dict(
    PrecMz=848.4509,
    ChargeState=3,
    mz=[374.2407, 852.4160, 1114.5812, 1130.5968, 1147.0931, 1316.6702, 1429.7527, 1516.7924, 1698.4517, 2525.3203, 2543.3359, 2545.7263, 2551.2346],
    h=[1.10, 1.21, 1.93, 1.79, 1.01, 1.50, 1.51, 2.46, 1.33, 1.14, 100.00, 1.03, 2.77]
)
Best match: HLQHHNHLLWLSPTSRPDLGGK (good)
Mods: none
Chemical formula: C114H175N37O30
Precursor error: +0.1 ppm
Backbone bonds with an ion: 6 of 21
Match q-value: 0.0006
Protein match: DNA polymerase epsilon catalytic subunit A (Pole, Q9WVF7)
Residues: 1675-1696
Taxon: Mus musculus
Fragment assignments:
* 374.2407 = y4+
* 1114.5812 = y11+
* 1147.0931 = y20++
* 1130.5968 = b9+
* 1316.6702 = b10+
* 1429.7527 = b11+
* 1516.7924 = b12+
* 2543.3359 = precursor+

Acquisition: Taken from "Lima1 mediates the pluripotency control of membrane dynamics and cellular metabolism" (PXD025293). The sample originates from Mus musculus. The sample: treatment: proximity-dependent biotinylation of Lima1 interactors; extract: anti-biotin antibody enrichment of biotinylated peptides. Protein digestion was performed with trypsin. Analysis was carried out on timsTOF Pro. Where isotope peaks gave a fragment's charge, it was converted to its singly charged m/z.